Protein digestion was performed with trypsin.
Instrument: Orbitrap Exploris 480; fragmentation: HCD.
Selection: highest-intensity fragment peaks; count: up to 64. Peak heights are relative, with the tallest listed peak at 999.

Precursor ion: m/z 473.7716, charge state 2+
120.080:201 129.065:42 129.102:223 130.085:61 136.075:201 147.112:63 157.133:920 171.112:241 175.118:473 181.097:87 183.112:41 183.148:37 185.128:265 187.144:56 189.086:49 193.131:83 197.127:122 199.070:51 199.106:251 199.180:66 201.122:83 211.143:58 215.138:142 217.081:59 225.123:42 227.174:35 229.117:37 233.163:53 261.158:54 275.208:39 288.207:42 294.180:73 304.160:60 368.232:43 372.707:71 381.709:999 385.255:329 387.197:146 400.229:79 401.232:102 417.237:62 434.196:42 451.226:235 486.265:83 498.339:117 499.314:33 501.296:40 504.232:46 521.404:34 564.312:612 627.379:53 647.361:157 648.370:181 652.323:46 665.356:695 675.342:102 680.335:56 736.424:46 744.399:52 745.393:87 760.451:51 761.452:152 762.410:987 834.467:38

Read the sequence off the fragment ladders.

Precursor m/z 473.7716, charge 2+, neutral mass 945.529 Da.

y ions in order from the C-terminus, measured from water plus a proton (19.018):
y1 175.118: +156.100 = R
y2 304.160: +129.042 = E
y3 451.226: +147.066 = F
y4 564.312: +113.086 = L/I
y5 665.356: +101.044 = T
y6 762.410: +97.054 = P
Final y -> MH+: 184.13 = tentatively A + L/I, order unknown

Sequence with mass gaps: <gap 184.13>PTLFER. L is written for L/I.

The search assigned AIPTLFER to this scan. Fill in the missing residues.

The gap of 184.13 is AI, calculated 184.121.
The peptide's calculated mass is 945.528 Da.

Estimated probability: 99%
Peak annotations: 175.118: y1+; 304.160: y2+; 451.226: y3+; 564.312: y4+; 665.356: y5+; 762.410: y6+; 381.709: y6++; 185.128: b2+; 434.196: y3-NH3+; 744.399: y6-H2O+; 372.707: y6-H2O++; 157.133: a2+; 171.112: int. PT-CO; 181.097: int. PT-H2O; 183.148: int. IP-CO; 187.144: int. TL-CO; 197.127: int. TL-H2O; 199.106: int. PT; 211.143: int. IP; 215.138: int. TL; 233.163: int. LF-CO; 261.158: int. LF; 120.080: F immonium